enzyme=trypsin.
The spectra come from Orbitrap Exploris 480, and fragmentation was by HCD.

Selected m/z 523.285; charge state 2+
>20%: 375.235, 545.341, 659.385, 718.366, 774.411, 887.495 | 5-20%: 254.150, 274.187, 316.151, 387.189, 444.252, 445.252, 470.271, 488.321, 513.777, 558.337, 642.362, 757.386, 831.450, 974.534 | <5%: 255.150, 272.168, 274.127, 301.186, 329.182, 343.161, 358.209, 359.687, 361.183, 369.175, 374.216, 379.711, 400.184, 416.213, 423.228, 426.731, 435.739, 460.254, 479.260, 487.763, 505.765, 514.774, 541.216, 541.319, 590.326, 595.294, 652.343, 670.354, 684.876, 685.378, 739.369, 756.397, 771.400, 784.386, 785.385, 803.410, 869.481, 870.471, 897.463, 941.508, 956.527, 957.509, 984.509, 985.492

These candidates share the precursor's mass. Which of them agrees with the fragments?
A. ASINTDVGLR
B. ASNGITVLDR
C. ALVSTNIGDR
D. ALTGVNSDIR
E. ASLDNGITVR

(E)
The number of matched b and y ions is 5 for A, 4 for B, 3 for C, 2 for D and 11 for E.

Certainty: 99%
Peaks accounted for: y2 (274.187) | y3 (375.235) | y4 (488.321) | y5 (545.341) | y6 (659.385) | y7 (774.411) | y8 (887.495) | y8^2+ (444.252) | y9 (974.534) | y9^2+ (487.763) | b4 (387.189) | y3-NH3 (358.209) | y6-NH3 (642.362) | y7-H2O (756.397) | y7-NH3 (757.386) | y8-H2O (869.481) | y8-NH3 (870.471) | y8-NH3^2+ (435.739) | y9-NH3 (957.509) | b3-H2O (254.150) | b4-H2O (369.175) | precursor-NH3^2+ (514.774) | SLD internal (316.151) | LDN internal (343.161) | LDNG internal (400.184)